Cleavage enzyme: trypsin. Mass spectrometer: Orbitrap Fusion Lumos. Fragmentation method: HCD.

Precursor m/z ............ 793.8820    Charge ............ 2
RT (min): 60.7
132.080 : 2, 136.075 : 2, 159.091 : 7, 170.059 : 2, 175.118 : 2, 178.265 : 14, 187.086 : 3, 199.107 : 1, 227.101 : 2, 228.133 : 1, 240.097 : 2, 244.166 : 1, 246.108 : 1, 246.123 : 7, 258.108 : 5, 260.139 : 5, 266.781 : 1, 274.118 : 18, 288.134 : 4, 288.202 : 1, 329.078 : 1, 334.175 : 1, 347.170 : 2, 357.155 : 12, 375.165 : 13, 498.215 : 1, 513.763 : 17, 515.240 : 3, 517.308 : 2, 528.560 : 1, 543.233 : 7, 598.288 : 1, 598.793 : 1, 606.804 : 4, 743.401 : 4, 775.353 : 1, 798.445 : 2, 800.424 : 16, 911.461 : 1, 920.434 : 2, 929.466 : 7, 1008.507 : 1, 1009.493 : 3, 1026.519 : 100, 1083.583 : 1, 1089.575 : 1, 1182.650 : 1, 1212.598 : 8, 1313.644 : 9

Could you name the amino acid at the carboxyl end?
Arginine, written R.

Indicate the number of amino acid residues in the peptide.
Its length is 13 residues.

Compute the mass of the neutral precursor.
Using (m/z − 1.00728) × 2, the mass is 1585.749 Da.

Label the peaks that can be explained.
| m/z | ion |
|---|---|
| 175.12 | y1 |
| 288.20 | y2 |
| 517.31 | y4 |
| 743.40 | y6 |
| 800.42 | y7 |
| 929.47 | y8 |
| 1026.52 | y9 |
| 513.76 | y9^2+ |
| 1212.60 | y10 |
| 606.80 | y10^2+ |
| 1313.64 | y11 |
| 274.12 | b2 |
| 375.17 | b3 |
| 911.46 | y8-H2O |
| 1008.51 | y9-H2O |
| 1009.49 | y9-NH3 |
| 598.29 | y10-NH3^2+ |
| 357.16 | b3-H2O |
| 543.23 | b4-H2O |
| 246.12 | a2 |
| 347.17 | a3 |
| 199.11 | internal PE-CO |
| 227.10 | internal PE |
| 240.10 | internal EQ-H2O |
| 258.11 | internal EQ |
| 260.14 | internal WT-CO |
| 288.13 | internal WT |
| 159.09 | imm W |
| 598.79 | y10-NH3^2+ iso1 |

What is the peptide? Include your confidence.
SWTWPEGPEQTLR
Certainty: almost certain
Lower-ranked matches: -

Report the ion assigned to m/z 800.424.
m/z 800.424: y7, the last 7 residues (GPEQTLR), charge 1+.

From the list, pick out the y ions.
y1, y2, y4, y6, y7, y8, y9, y10 and y11.